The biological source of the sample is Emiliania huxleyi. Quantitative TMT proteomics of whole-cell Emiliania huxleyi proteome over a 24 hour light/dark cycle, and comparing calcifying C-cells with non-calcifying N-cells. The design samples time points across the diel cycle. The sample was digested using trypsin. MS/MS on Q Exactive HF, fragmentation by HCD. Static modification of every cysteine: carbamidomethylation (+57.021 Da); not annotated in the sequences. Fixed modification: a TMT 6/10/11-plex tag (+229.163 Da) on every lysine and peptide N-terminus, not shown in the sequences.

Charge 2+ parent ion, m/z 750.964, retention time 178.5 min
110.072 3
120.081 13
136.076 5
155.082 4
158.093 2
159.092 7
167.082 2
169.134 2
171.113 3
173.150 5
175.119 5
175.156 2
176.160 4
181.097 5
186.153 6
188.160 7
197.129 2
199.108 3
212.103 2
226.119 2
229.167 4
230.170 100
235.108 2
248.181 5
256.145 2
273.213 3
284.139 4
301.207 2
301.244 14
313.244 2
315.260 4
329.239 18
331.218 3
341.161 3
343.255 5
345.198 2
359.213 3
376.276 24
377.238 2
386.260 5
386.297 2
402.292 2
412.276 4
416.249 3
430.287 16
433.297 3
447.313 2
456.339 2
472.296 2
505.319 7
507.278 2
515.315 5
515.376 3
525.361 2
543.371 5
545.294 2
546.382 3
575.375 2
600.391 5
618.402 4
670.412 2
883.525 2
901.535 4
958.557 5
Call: VTIGPWIEK
Probability: 0.99
Mods: only the fixed ones
Elemental formula: C66[13C]8H119N13[15N]2O17
Backbone bonds with an ion: 7 of 8
Measured neutral mass: 1499.913 Da
Residues the ladder does not order: P5-W6
Ions assigned:
- imm(W), 159.092
- cleaved tag, 230.170
- a1, 301.244
- b1, 329.239
- GPW internal, 341.161
- y1, 376.276
- a2, 402.292
- b2-H2O, 412.276
- b2, 430.287
- y2, 505.319
- a3, 515.376
- b3-H2O, 525.361
- b3, 543.371
- b4, 600.391
- y3, 618.402
- b6, 883.525
- y5, 901.535
- y6, 958.557